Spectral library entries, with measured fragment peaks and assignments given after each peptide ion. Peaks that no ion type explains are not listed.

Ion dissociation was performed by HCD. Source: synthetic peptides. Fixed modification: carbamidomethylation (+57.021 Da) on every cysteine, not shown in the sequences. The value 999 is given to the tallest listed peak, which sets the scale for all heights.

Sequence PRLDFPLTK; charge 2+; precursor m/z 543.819
129.102 271 y1-H2O
130.086 148 y1-NH3
147.113 446 y1
211.144 15 int(PL)
230.150 163 y2-H2O
237.134 16 b2-NH3
248.160 797 y2
254.161 80 b2
294.183 16 y5-H2O++
312.192 23 int(PLT)
315.174 47 b5++
361.241 49 y3
363.700 572 b6++
367.243 20 b3
420.242 112 b7++
440.288 19 y4-H2O
458.298 208 y4
461.764 55 b8-H2O++
465.250 16 b4-NH3
470.766 210 b8++
482.272 809 b4
486.784 13 y8-NH3++
495.297 35 y8++
534.814 691 precursor-H2O++
587.353 75 y5-H2O
605.365 586 y5
629.340 538 b5
720.388 18 y6
726.395 46 b6
811.485 222 a7
833.478 83 y7
839.477 999 b7
912.527 42 a8
922.515 217 b8-H2O
940.522 332 b8
Confidence: secure

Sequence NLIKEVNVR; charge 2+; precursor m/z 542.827
112.087 11 imm R-NH3
158.092 17 y1-NH3
175.119 133 y1
200.139 959 a2
211.107 55 b2-NH3
214.119 28 int(VN)
228.134 448 b2
240.134 19 int(KE-H2O)
242.186 44 int(IK)
257.161 27 y2-NH3
258.144 14 int(KE)
274.188 26 y2
323.208 22 b3-H2O
324.191 20 b3-NH3
325.151 11 int(EVN-H2O)
341.218 105 b3
343.161 19 int(EVN)
357.214 15 int(KEV)
364.208 67 y6-NH3++
371.199 35 y3-NH3
372.721 145 y6++
388.230 54 y3
429.263 73 y7++
470.274 14 y4-NH3
485.811 22 y8++
487.298 297 y4
534.315 43 precursor-NH3++
598.334 55 y5-H2O
616.341 587 y5
726.420 11 y6-H2O
727.410 78 y6-NH3
744.436 999 y6
839.506 10 y7-H2O
840.494 41 y7-NH3
857.520 562 y7
970.597 11 y8
Confidence: secure

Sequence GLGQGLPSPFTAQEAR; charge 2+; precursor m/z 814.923
143.118 12 a2
171.113 23 b2
186.087 12 int(GQ)
228.134 16 b3
243.108 19 int(GQG)
246.156 12 y2
299.171 13 int(LGQ)
328.198 19 a4
339.166 24 b4-NH3
356.193 45 b4
375.199 11 y3
396.188 29 b5-NH3
413.214 21 b5
498.303 107 a6
503.257 14 y4
508.288 142 b6-H2O
509.271 154 b6-NH3
526.298 143 b6
552.278 57 y10++
574.293 13 y5
608.819 19 y11++
675.342 20 y6
701.361 13 y13++
710.384 21 b8
729.870 29 y14++
805.917 57 precursor-H2O++
919.463 89 y8
1006.494 28 y9
1085.534 10 y10-H2O
1103.547 999 y10
1216.632 27 y11
1273.653 91 y12
Confidence: secure

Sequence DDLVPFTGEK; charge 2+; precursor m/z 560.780
185.165 16 int(LV-CO)
203.066 21 a2
213.160 12 int(LV)
231.061 79 b2
316.150 86 a3
333.177 13 y3
339.676 44 y6++
344.145 520 b3
415.219 32 a4
434.224 24 y4
443.213 91 b4
532.240 21 int(PFTGE)
581.293 12 y5
660.336 20 y6-H2O
678.345 999 y6
777.414 132 y7
890.498 39 y8
Confidence: secure

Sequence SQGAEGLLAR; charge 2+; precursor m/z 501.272
157.133 157 int(LA-CO)
175.119 49 y1
185.128 177 int(LA)
188.103 28 a2
199.072 53 b2-NH3
216.098 426 b2
246.156 49 y2
273.119 99 b3
344.156 59 b4
359.240 52 y3
393.727 34 y8++
448.751 29 y9-H2O++
457.756 51 y9++
492.266 65 precursor-H2O++
492.758 167 precursor-NH3++
529.345 181 y5
658.388 195 y6
729.426 102 y7
786.446 999 y8
897.478 42 y9-NH3
Confidence: secure